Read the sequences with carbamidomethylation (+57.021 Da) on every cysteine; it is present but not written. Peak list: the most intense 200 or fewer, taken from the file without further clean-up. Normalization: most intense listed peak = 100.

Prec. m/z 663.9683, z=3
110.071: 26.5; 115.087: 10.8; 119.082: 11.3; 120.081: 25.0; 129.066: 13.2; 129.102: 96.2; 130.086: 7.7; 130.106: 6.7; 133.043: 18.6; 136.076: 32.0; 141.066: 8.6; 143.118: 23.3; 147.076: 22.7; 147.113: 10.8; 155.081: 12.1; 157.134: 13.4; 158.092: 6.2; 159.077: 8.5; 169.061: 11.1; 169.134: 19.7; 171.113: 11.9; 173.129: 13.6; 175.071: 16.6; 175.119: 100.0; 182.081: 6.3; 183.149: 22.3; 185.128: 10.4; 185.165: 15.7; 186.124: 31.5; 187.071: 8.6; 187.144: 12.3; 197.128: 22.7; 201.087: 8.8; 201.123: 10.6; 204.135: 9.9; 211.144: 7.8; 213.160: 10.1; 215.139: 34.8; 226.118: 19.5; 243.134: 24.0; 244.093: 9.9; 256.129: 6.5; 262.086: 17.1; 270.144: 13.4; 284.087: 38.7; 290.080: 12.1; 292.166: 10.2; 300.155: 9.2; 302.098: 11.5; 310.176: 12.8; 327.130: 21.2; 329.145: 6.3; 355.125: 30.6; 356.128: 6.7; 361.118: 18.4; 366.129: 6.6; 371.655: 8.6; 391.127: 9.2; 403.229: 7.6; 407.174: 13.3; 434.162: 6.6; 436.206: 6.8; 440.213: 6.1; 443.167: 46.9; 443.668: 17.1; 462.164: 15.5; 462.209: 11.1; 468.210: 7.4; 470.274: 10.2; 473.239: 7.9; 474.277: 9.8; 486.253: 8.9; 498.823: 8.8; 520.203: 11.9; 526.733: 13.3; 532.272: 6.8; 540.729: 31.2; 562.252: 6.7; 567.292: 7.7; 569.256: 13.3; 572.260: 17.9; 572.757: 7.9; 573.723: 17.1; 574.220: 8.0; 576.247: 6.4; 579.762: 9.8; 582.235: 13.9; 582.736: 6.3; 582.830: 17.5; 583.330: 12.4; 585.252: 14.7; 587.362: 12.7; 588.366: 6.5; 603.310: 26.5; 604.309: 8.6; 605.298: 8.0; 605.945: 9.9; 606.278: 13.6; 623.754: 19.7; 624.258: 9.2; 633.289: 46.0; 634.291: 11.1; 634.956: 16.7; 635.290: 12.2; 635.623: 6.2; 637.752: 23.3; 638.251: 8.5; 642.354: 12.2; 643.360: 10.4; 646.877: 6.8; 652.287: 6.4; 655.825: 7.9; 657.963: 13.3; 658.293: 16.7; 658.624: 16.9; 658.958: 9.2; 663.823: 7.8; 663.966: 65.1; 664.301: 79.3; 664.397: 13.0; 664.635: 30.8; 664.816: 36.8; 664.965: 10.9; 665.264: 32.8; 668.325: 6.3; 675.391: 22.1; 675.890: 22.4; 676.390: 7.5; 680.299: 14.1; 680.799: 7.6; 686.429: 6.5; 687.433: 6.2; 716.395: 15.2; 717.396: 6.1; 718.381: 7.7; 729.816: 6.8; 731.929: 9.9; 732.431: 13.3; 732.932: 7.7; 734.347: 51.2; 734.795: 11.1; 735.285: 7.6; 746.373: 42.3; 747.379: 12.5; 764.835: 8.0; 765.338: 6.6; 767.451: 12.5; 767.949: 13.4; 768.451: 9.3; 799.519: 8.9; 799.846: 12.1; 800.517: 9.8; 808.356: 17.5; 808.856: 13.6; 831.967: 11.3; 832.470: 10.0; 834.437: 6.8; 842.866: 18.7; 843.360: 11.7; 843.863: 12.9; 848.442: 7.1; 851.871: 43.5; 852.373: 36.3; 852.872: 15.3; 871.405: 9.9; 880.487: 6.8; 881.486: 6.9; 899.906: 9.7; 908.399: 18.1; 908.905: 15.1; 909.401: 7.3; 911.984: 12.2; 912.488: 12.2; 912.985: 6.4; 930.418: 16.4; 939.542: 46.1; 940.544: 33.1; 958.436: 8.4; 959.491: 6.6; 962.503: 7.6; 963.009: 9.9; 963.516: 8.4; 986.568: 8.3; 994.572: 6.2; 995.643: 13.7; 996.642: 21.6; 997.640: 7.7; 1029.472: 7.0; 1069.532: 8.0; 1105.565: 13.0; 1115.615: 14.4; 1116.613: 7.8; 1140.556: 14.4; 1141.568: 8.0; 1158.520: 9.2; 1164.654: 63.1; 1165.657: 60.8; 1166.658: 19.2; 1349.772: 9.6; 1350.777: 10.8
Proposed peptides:
- SSLSSAQADFNQLAELDR and a potassium ion in place of a proton (+37.956 Da), position not fixed by the fragments - 40%
Precursor neutral mass: 1988.883 Da
Assigned peaks: 120.081 imm F; 147.076 a2; 158.092 y1-NH3; 175.071 b2; 175.119 y1; 270.144 b3-H2O; 403.229 y3; 532.272 y4; 603.310 y5; 604.309 y5 isotope; 605.945 y16+++; 606.278 y16+++ isotope; 634.956 y17+++; 635.290 y17+++ isotope; 635.623 y17+++ 2nd isotope; 657.963 precursor-H2O+++; 658.293 precursor-H2O+++ isotope; 658.624 precursor-H2O+++ 2nd isotope; 658.958 precursor-H2O+++ 3rd isotope; 663.966 precursor+++; 664.301 precursor+++ isotope; 664.635 precursor+++ 2nd isotope; 664.965 precursor+++ 3rd isotope; 716.395 y6; 717.396 y6 isotope; 764.835 y13++; 765.338 y13++ isotope; 808.356 y14++; 808.856 y14++ isotope; 842.866 y15-H2O++; 843.360 y15-H2O++ isotope; 843.863 y15-H2O++ 2nd isotope; 851.871 y15++; 852.373 y15++ isotope; 852.872 y15++ 2nd isotope; 899.906 y16-NH3++; 1105.565 y9

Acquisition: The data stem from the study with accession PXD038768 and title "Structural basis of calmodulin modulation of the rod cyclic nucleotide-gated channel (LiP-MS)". Species sampled: Bos taurus. Sample details: material: rod outer segment membranes. Proteolysis was carried out with trypsin. Spectra were recorded on Orbitrap Exploris 480 using HCD fragmentation.